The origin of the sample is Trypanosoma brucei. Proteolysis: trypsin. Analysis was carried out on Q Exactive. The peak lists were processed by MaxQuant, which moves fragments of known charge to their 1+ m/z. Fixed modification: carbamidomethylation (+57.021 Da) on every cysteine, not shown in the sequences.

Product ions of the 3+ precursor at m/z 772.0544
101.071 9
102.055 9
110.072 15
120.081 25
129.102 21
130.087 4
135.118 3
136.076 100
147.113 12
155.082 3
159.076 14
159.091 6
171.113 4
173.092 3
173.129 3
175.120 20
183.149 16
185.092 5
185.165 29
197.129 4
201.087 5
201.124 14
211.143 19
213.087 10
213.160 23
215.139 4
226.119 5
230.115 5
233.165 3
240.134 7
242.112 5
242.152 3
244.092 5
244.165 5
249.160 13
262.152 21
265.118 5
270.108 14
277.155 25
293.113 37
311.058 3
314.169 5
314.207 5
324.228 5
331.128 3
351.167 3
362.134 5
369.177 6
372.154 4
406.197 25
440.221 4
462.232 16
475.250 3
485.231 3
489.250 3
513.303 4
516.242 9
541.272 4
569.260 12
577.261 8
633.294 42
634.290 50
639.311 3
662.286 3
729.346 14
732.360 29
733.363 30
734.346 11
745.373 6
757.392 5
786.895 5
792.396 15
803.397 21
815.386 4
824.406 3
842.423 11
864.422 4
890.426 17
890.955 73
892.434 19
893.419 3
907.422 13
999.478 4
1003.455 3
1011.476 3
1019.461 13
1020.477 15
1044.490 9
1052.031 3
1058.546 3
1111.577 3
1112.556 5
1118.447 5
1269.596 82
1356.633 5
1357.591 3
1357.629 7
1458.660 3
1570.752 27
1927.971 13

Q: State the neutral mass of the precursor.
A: Using (m/z − 1.00728) × 3, the mass is 2313.141 Da.

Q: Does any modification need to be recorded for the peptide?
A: No, there is none to report.

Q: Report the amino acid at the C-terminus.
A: Residue: arginine (R).

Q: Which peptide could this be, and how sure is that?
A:
  VGTEFPILTSPQHDTAITCAR	confident, 99%

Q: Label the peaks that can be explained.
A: y11 (1269.596) | y16 2+ (890.955) | y14 (1570.752) | imm F (120.081) | a2 (129.102) | b15-H2O 2+ (803.397) | y1 (175.120) | imm H (110.072) | y18-NH3 2+ (1020.477) | y7 (792.396) | y13 2+ (729.346) | y8 (907.422) | y17 (1927.971) | y15 2+ (842.423) | imm Q (101.071) | y9 (1044.490) | imm E (102.055) | b5-H2O (516.242) | y12 iso1 (1357.629) | b3-H2O (240.134) | b4-H2O (369.177) | y12 (1356.633) | int(PIL) (324.228)

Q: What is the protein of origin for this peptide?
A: Uncharacterized protein (Tb11.18.0003, Q386T2), residues 599 to 619.

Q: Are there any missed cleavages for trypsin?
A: No, none.